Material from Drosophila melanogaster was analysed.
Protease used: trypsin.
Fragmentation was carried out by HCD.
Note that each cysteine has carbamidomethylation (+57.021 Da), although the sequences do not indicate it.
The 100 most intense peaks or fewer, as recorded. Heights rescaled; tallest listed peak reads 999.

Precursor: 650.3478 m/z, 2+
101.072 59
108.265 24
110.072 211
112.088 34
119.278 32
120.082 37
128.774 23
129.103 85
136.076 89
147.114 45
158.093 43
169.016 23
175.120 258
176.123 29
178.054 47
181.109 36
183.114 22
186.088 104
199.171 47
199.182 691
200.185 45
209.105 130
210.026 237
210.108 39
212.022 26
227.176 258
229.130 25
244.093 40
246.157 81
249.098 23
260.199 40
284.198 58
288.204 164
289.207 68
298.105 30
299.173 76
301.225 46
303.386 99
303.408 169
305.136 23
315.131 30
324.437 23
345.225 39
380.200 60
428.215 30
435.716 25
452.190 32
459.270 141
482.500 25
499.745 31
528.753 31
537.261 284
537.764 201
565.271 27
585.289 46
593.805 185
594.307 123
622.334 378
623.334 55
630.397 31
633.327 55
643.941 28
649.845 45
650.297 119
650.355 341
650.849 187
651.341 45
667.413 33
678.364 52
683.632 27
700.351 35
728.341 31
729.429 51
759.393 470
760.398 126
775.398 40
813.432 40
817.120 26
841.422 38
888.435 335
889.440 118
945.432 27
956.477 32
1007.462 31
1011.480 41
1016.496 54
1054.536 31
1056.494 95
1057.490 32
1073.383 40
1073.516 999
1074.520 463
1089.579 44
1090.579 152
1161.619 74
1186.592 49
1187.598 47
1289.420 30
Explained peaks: 175.120 = y1, 246.157 = y2, 345.225 = y3, 459.270 = y4, 622.334 = y5, 759.393 = y6, 380.200 = y6^2+, 888.435 = y7, 1016.496 = y8, 1073.516 = y9, 537.261 = y9^2+, 1186.592 = y10, 593.805 = y10^2+, 227.176 = b2, 284.198 = b3, 678.364 = b6, 841.422 = b7, 1054.536 = b9, 158.093 = y1-NH3, 229.130 = y2-NH3, 435.716 = y7-H2O^2+, 499.745 = y8-H2O^2+, 1056.494 = y9-NH3, 528.753 = y9-NH3^2+, 585.289 = y10-NH3^2+, 199.182 = a2, 813.432 = a7, 186.088 = internal GQ, 299.173 = internal IGQ, 315.131 = internal GQE, 428.215 = internal IGQE, 452.190 = internal GQEH, 101.072 = immonium Q, 110.072 = immonium H, 112.088 = immonium R-NH3, 136.076 = immonium Y, 176.123 = y1 M+1, 200.185 = a2 M+1, 537.764 = y9^2+ M+1, 594.307 = y10^2+ M+1, 623.334 = y5 M+1, 760.398 = y6 M+1, 889.440 = y7 M+1, 1057.490 = y9-NH3 M+1, 1074.520 = y9 M+1, 1187.598 = y10 M+1
Best match: IIGQEHYNVAR (prob. 99%)
Mods: none | Mass error: +6.1 ppm | Share of listed intensity explained: 68% | Bond coverage: 10 of 10 | Specificity: one end was not made by the enzyme